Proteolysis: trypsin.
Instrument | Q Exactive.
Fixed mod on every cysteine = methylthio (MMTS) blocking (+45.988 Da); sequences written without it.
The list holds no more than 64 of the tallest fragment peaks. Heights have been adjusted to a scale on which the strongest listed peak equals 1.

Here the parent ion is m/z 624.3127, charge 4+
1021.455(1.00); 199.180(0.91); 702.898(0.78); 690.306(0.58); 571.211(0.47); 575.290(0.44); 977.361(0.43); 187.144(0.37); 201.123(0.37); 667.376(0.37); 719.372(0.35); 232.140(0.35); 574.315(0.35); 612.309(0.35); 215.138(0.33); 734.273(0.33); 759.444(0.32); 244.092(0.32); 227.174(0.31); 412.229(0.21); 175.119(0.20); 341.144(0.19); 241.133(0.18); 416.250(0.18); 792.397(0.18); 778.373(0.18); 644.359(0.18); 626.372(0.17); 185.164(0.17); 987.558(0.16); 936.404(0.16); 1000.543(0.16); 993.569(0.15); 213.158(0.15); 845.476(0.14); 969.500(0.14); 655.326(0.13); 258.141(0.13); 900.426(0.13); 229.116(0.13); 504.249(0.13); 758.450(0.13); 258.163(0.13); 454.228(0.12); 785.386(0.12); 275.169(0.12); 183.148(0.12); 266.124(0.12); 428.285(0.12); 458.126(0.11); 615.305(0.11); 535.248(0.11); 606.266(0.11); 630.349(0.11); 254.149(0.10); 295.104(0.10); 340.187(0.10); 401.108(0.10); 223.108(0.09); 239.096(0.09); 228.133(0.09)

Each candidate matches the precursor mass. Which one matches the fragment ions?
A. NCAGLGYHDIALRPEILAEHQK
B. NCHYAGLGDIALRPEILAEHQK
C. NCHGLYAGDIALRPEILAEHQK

Choice C, NCHGLYAGDIALRPEILAEHQK. Count the b and y ions that match: 7 for A, 10 for B and 12 for C.

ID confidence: secure
Fragment ions: 244.092 internal AGD | 258.141 y2-NH3 | 275.169 y2 | 340.187 internal PEI | 401.108 b3 | 412.229 y3 | 458.126 b4 | 571.211 b5 | 612.309 y5 | 667.376 y11²⁺ | 702.898 y12²⁺ | 734.273 b6 | 759.444 y13²⁺ | 845.476 y15²⁺ | 977.361 b9